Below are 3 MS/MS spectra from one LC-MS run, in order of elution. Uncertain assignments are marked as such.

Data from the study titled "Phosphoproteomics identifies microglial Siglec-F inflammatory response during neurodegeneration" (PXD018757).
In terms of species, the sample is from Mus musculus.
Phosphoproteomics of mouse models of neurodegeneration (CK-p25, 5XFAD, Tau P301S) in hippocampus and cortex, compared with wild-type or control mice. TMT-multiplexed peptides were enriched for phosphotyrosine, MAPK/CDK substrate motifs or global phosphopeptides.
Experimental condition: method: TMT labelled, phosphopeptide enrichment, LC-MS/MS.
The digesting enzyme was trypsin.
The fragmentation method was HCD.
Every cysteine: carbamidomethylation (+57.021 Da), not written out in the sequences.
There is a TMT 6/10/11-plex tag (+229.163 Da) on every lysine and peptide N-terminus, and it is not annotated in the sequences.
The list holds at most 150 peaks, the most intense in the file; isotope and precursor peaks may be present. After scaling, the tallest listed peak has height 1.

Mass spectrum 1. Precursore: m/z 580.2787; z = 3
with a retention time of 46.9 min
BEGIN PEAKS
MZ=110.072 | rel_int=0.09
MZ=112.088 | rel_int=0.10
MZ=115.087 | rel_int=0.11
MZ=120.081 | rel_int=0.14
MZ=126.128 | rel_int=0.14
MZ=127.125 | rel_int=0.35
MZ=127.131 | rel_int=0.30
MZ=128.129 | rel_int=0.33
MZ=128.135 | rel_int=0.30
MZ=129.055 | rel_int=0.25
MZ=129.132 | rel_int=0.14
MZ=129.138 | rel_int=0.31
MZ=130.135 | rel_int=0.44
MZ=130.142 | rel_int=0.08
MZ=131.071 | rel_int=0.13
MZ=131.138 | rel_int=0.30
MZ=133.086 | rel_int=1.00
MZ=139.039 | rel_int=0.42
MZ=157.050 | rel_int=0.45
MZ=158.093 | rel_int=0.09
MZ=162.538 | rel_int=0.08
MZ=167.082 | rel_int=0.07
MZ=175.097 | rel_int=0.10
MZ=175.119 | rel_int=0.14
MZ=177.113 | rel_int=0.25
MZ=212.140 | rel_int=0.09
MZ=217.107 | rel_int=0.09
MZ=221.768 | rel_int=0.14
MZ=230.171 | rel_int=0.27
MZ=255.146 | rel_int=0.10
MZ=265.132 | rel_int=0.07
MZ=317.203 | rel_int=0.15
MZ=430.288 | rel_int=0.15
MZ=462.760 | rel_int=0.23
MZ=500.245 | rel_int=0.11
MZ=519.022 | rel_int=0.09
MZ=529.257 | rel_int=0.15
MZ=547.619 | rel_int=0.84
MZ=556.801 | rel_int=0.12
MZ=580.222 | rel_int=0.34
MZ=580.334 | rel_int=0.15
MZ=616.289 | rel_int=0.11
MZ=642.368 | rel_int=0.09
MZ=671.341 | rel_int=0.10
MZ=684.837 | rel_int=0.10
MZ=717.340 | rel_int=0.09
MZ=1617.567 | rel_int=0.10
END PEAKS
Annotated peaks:
mz,ion
175.119,y(1) +R
529.257,y(4) +PCP
265.132,y(4)^2
616.289,y(5) +S
717.340,y(6) +T
317.203,b(1) +S
430.288,b(2) +L
642.368,b(4) +PD
158.093,y(1)-NH3
255.146,y(2)-NH3
500.245,y(9)-H3PO4^2
462.760,b(7)-H3PO4^2
556.801,b(9)-H3PO4^2
547.619,precursor-H3PO4^3
112.088,imm(R-NH3)
230.171,tag ion
126.128,reporter ion
127.125,reporter ion
127.131,reporter ion
128.129,reporter ion
128.135,reporter ion
129.132,reporter ion
129.138,reporter ion
130.135,reporter ion
130.142,reporter ion
131.138,reporter ion
Peptide call: SLPDS[+79.9663]GRTSPCPR
Confidence in the match: 0.99
Elemental formula: C65[13C]4H117N21[15N]O26PS
Calculated mass: 1737.8072 Da
Source protein: Disks large-associated protein 3 (Dlgap3, Q6PFD5)
Protein positions: 779-791

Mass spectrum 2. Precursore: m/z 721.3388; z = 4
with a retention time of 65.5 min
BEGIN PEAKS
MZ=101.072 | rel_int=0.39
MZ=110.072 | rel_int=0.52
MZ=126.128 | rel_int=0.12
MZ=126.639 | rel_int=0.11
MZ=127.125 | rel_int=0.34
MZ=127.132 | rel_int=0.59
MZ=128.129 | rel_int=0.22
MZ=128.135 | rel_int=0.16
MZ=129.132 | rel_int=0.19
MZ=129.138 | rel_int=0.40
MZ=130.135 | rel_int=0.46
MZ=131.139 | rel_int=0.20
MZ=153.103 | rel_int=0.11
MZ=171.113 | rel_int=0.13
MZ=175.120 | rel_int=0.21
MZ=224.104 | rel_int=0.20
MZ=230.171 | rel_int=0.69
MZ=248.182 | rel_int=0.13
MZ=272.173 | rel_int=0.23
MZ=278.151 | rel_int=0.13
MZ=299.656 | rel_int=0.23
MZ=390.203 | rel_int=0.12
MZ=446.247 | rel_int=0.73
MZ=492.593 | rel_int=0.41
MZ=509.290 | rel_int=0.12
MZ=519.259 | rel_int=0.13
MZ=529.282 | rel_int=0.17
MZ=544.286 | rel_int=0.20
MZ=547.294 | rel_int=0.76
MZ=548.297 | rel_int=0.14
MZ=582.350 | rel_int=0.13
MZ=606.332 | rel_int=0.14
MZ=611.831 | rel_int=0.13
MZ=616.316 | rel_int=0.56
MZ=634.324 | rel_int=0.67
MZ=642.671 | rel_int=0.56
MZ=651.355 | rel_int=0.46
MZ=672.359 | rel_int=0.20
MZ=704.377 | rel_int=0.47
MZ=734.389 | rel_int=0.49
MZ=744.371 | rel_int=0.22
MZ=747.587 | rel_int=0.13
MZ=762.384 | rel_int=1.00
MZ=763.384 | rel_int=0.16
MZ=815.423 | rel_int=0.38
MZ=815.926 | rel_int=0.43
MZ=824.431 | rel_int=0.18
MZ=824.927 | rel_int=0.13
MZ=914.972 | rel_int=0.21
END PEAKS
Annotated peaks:
mz,ion
175.120,y(1) +R
272.173,y(2) +P
582.350,y(5) +GPR
446.247,b(2) +SE
547.294,b(3) +T
634.324,b(4) +S
762.384,b(5) +Q
611.831,y(11)-H3PO4^2
824.431,y(16)-H3PO4^2
529.282,b(3)-H2O
616.316,b(4)-H2O
744.371,b(5)-H2O
606.332,a(4)
734.389,a(5)
101.072,imm(Q)
110.072,imm(H)
230.171,tag ion
126.128,reporter ion
127.125,reporter ion
127.132,reporter ion
128.129,reporter ion
128.135,reporter ion
129.132,reporter ion
129.138,reporter ion
130.135,reporter ion
131.139,reporter ion
548.297,b(3) 13C
763.384,b(5) 13C
824.927,y(16)-H3PO4^2 13C
Peptide call: SETSQPPT[+79.9663]PGSPSHS[+79.9663]PLHSGPRPR
Confidence in the match: 0.60
Next best: SETSQPPT[+79.9663]PGS[+79.9663]PSHSPLHSGPRPR, 0.10; SETSQPPT[+79.9663]PGSPSHSPLHS[+79.9663]GPRPR, 0.10
The fragments leave the site open.

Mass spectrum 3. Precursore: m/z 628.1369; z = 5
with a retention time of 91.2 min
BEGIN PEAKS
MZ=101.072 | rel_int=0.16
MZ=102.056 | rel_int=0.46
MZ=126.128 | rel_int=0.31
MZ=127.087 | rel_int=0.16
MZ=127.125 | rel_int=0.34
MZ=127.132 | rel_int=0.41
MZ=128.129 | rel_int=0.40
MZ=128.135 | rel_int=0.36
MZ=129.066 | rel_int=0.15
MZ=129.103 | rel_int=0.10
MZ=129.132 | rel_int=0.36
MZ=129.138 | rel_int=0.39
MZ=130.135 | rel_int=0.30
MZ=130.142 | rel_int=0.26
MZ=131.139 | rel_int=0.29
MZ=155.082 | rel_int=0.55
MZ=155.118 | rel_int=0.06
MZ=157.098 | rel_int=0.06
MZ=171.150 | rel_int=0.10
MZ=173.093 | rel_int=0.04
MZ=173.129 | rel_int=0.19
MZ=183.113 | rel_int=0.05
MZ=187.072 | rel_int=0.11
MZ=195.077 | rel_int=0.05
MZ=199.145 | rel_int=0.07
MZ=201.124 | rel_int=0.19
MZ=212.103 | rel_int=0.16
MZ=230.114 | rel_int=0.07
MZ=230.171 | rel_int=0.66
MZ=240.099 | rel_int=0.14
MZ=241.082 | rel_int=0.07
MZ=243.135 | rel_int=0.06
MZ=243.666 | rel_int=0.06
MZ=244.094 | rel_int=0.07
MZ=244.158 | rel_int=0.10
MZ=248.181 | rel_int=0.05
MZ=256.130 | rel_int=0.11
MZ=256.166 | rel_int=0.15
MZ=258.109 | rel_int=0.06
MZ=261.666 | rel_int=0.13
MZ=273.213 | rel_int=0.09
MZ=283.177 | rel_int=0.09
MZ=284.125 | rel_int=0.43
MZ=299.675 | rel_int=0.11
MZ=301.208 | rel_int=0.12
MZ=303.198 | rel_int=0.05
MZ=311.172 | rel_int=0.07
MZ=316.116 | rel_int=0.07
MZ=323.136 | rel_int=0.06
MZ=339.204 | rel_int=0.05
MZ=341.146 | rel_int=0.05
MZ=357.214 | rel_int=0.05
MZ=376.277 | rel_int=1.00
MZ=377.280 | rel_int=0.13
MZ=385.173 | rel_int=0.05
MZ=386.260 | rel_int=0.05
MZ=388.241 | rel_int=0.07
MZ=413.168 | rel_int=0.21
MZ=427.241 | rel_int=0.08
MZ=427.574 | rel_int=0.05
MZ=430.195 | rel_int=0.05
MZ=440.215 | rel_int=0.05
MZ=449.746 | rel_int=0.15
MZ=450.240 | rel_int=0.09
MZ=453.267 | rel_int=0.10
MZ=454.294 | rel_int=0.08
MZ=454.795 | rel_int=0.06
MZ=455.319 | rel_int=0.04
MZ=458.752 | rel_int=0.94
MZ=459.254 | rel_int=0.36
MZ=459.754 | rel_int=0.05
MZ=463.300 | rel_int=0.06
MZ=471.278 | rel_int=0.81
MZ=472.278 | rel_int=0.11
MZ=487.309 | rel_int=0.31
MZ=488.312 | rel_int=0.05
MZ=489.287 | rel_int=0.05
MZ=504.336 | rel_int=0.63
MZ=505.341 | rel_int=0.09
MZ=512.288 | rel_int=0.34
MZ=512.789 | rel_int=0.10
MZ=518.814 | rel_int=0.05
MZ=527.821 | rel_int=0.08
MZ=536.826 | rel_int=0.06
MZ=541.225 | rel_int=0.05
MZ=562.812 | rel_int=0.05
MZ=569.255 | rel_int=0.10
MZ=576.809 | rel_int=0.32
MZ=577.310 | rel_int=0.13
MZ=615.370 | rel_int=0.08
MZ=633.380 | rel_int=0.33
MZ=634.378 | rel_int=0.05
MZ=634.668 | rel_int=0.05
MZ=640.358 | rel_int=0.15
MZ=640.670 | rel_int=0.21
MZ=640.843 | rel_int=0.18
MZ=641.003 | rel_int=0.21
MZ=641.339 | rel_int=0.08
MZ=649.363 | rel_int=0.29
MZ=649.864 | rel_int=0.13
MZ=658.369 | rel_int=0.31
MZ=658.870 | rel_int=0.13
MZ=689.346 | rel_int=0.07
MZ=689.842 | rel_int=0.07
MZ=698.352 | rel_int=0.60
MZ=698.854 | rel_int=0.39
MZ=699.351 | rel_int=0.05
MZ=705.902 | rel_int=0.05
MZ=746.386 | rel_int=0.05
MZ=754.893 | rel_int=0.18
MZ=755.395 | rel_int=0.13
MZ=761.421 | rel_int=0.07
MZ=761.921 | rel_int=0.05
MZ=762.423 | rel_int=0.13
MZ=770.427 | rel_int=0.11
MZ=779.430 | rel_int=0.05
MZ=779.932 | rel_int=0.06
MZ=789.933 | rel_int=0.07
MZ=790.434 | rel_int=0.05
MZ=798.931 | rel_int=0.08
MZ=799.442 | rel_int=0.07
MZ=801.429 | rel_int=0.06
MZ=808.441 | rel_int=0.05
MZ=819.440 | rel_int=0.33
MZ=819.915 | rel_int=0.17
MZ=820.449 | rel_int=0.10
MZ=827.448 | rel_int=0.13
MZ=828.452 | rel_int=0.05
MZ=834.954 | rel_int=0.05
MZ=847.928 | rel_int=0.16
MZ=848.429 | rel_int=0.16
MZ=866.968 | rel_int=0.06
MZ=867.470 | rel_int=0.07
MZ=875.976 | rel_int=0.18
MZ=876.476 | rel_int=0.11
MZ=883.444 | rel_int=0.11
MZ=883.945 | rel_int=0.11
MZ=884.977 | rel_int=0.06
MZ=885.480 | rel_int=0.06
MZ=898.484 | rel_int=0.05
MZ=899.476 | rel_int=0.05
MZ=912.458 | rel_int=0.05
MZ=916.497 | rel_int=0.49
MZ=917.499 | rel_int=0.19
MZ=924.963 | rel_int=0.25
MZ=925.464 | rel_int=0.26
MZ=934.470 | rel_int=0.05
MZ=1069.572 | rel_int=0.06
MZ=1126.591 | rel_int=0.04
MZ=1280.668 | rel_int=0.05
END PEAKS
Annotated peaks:
mz,ion
376.277,y(1) +K
504.336,y(2) +Q
633.380,y(3) +E
762.423,y(4) +E
819.440,y(5) +G
916.497,y(6) +P
458.752,y(6)^2
301.208,b(1) +A
388.241,b(2) +S
569.255,b(3) +T[+79.9663]
512.288,b(5)^2 +PK
576.809,b(6)^2 +E
1280.668,b(7) +Q
640.843,b(7)^2
698.352,b(8)^2 +D
754.893,b(9)^2 +L
847.928,b(11)^2 +EG
883.444,b(12)^2 +A
487.309,y(2)-NH3
244.158,y(2)-NH3^2
615.370,y(3)-H2O
801.429,y(5)-H2O
898.484,y(6)-H2O
899.476,y(6)-NH3
449.746,y(6)-H2O^2
450.240,y(6)-NH3^2
471.278,b(3)-H3PO4
463.300,b(5)-H3PO4^2
527.821,b(6)-H3PO4^2
649.363,b(8)-H3PO4^2
689.346,b(8)-H2O^2
689.842,b(8)-NH3^2
705.902,b(9)-H3PO4^2
746.386,b(9)-NH3^2
770.427,b(10)-H3PO4^2
798.931,b(11)-H3PO4^2
884.977,b(13)-H3PO4^2
924.963,b(13)-H2O^2
273.213,a(1)
127.087,int(PG-CO)
129.066,int(GA)
129.103,int(VG-CO)
155.082,int(PG)
157.098,int(VG)
171.150,int(VV-CO)
173.093,int(AT)
173.129,int(TV-CO)
183.113,int(TV-H2O)
187.072,int(EG)
199.145,int(VV)
201.124,int(TV)
212.103,int(GAT-H2O)
230.114,int(GAT)
240.099,int(EQ-H2O)
243.135,int(LE)
244.094,int(QD)
256.166,int(VVG)
258.109,int(EQ)
284.125,int(PGE)
311.172,int(GVPG)
316.116,int(GEE)
357.214,int(TVVG)
413.168,int(PGEE)
455.319,int(PK)
541.225,int(PGEEQ)
827.448,int(PKEQD)
101.072,imm(Q)
102.056,imm(E)
230.171,tag ion
126.128,reporter ion
127.125,reporter ion
127.132,reporter ion
128.129,reporter ion
128.135,reporter ion
129.132,reporter ion
129.138,reporter ion
130.135,reporter ion
130.142,reporter ion
131.139,reporter ion
377.280,y(1) 13C
459.254,y(6)^2 13C
459.754,y(6)^2 13C2
472.278,b(3)-H3PO4 13C
488.312,y(2)-NH3 13C
505.341,y(2) 13C
512.789,b(5)^2 13C
577.310,b(6)^2 13C
634.378,y(3) 13C
641.339,b(7)^2 13C
649.864,b(8)-H3PO4^2 13C
698.854,b(8)^2 13C
699.351,b(8)^2 13C2
755.395,b(9)^2 13C
820.449,y(5) 13C
828.452,int(PKEQD) 13C
848.429,b(11)^2 13C
883.945,b(12)^2 13C
885.480,b(13)-H3PO4^2 13C
917.499,y(6) 13C
925.464,b(13)-H2O^2 13C
Peptide call: AST[+79.9663]PKEQDLEGATVVGVPGEEQK
Confidence in the match: 0.95
Elemental formula: C124[13C]12H226N30[15N]3O48P
Calculated mass: 3135.6309 Da
Source protein: Microtubule-associated protein tau (Mapt, P10637)
Protein positions: 287-309